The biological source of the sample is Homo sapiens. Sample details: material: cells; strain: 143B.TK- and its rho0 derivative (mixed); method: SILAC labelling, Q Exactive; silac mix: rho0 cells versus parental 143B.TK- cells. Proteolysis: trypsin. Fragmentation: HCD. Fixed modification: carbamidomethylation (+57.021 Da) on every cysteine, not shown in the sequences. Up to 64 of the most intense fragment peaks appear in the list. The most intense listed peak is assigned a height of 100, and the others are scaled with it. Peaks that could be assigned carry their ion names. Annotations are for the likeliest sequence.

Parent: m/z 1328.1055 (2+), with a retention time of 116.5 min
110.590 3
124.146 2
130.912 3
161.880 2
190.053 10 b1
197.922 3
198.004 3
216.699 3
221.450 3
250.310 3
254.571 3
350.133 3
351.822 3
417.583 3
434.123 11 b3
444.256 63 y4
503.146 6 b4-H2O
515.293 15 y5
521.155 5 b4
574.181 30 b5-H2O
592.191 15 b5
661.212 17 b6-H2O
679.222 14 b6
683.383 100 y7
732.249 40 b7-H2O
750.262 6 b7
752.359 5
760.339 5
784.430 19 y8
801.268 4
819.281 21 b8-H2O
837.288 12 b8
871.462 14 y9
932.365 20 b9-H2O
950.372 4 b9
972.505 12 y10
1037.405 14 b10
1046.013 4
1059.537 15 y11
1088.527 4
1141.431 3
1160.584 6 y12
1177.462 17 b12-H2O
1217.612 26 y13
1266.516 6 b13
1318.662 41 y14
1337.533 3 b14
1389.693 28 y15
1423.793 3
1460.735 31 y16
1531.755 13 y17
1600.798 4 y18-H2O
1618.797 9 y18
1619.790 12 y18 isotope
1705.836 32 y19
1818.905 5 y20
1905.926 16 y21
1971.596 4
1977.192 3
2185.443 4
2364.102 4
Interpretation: [Acetyl]-M[Oxidation]EDSASASLSSAAATGTSTSTPAAPTAR
Match probability: 0.99
Mods: acetylation on the N-terminus and oxidation on M1; Chemical formula: C105H175N31O47S; Calculated monoisotopic mass: 2654.1977 Da; Mass error: -0.5 ppm; Intensity explained: 90%; Cleavages seen: 22 of 27; Protein: Ribosomal L1 domain-containing protein 1 (RSL1D1, O76021); Protein positions: 1-28; Protein's organism: Homo sapiens; Observed mass: 2654.196 Da; Stretches of unproven order: E2-D3, P22-A23, P25-R28